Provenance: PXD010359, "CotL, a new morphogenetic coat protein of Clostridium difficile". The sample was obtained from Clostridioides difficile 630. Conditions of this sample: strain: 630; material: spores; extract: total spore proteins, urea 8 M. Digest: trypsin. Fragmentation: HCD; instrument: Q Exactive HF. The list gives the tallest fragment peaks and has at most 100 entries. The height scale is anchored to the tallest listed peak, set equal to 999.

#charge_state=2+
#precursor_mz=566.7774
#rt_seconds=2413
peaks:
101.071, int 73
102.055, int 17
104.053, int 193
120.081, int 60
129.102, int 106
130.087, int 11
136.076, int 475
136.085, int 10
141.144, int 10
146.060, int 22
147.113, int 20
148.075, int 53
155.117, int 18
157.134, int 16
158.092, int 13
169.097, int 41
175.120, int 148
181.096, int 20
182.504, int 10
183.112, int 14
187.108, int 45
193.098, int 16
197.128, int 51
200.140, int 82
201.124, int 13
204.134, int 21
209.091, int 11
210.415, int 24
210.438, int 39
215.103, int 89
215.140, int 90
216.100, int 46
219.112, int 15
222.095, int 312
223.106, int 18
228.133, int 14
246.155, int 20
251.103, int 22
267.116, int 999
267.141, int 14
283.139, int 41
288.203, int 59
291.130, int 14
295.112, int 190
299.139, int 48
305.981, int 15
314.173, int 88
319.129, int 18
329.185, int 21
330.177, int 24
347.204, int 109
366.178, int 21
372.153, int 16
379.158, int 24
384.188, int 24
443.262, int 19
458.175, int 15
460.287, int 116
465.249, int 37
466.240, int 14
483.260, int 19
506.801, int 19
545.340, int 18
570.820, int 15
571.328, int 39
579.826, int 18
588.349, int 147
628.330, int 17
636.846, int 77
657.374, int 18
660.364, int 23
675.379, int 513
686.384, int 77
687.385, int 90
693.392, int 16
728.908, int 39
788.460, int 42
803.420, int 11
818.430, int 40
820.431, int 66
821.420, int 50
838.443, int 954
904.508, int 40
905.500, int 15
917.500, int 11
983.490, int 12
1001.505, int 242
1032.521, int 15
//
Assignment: MYYSQITAR
Estimated probability: 0.99
Could also be: none close
Formula: C50H77N13O15S; Precursor mass error: +1.7 ppm; Intensity explained: 68%; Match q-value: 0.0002; Source protein: Rhamnogalacturonase A/B/Epimerase-like pectate lyase domain-containing protein (CD630_30240, Q184L3); Observed mass: 1131.540 Da; Residues whose order the peaks leave open: none
Labelled peaks:
a2 267.12
y7 838.44
y6 675.38
imm. Y 136.08
y8 1001.51
imm. M 104.05
b2 295.11
y1 175.12
y5 588.35
y4 460.29
y3 347.20
IT internal 215.14
imm. Q 101.07
y7-18 820.43
IT-18 internal 197.13
y7-17 821.42
SQ internal 216.10
y3-17 330.18
YS internal 251.10
y6-18(2+) 329.19
y2 246.16
y4-17 443.26
YS-28 internal 223.11
y6-18 657.37
b3 458.18
y1-17 158.09
y8-18 983.49